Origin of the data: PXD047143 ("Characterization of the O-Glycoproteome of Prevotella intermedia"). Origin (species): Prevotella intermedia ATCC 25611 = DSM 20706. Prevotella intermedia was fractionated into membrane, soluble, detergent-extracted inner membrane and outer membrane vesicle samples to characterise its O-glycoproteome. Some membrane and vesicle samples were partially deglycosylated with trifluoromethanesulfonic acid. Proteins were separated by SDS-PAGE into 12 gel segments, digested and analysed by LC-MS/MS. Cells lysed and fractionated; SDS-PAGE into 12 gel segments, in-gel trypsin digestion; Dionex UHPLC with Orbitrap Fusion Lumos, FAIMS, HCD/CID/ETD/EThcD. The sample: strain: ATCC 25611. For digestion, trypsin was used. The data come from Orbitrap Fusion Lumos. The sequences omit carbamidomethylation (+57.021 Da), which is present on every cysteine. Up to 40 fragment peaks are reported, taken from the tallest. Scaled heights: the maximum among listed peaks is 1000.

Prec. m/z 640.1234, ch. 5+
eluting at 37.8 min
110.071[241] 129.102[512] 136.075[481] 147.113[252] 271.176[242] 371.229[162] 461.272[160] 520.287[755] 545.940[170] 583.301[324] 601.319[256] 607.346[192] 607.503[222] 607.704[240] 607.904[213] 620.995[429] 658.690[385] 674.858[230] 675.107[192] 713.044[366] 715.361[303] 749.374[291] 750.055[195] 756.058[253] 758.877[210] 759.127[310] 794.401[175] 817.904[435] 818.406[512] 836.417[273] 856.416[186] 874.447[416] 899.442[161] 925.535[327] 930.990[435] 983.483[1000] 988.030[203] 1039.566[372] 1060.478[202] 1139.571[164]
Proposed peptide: KIESE[Methyl]NTDEYIILHNIQDKDWHSGVAK (75%) / KIE[Methyl]SENTDEYIILHNIQDKDWHSGVAK (10%)
Positional isomers that this scan does not fully resolve.
Source protein: Peptidase M6 (CTM62_02565, A0A2D3L5B1)
Fragment ions (top candidate): 129.10: y1-H2O, 818.41: y14++ M+1, 136.08: imm Y, 930.99: y16++, 817.90: y14++, 621.00: y16+++, 874.45: y15++, 658.69: y17+++, 713.04: y18+++, 583.30: y15+++, 715.36: b6, 749.37: y13++, 601.32: b5, 756.06: y19+++, 147.11: y1, 110.07: imm H, 1060.48: b9, 794.40: y20+++, 371.23: b3, 899.44: y8, 461.27: y5